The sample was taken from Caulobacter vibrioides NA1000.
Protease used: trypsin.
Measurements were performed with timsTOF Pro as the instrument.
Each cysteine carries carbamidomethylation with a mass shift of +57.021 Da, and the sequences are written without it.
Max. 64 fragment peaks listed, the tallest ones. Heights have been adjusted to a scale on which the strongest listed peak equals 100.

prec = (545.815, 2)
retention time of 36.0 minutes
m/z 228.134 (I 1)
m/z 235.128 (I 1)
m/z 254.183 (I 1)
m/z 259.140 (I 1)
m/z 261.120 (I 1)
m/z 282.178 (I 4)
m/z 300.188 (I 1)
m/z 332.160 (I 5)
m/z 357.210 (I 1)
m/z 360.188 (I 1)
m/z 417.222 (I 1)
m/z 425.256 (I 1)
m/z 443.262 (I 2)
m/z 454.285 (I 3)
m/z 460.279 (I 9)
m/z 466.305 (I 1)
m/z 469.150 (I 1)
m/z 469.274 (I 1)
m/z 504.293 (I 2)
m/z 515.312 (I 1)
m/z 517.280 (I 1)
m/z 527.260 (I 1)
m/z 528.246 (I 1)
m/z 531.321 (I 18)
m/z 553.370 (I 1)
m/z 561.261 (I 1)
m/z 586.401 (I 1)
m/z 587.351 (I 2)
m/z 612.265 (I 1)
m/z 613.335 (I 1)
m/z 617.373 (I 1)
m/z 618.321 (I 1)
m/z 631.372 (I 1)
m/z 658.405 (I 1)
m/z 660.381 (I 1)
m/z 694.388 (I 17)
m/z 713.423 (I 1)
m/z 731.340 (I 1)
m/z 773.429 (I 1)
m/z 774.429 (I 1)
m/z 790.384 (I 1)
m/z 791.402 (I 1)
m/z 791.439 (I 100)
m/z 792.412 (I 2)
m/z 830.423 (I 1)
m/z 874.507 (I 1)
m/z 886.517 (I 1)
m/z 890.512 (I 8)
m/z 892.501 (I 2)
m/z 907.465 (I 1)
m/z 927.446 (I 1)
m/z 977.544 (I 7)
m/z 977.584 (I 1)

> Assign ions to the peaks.
460.279 [y_4], 531.321 [y_5], 694.388 [y_6], 791.439 [y_7], 890.512 [y_8], 977.544 [y_9], 300.188 [b_3], 259.140 [y_2-NH3], 443.262 [y_4-NH3], 773.429 [y_7-H2O], 774.429 [y_7-NH3], 282.178 [b_3-H2O], 613.335 [b_6-H2O], 332.160 [internal-PYA], 357.210 [internal-AALT], 360.188 [internal-VPY]

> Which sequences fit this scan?
LSVPYAALTR, confident, 99%

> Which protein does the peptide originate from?
Adapter for ClpXP proteolysis of tmRNA-tagged proteins SspB (sspB, A0A0H3C8F2), residues 100 to 109.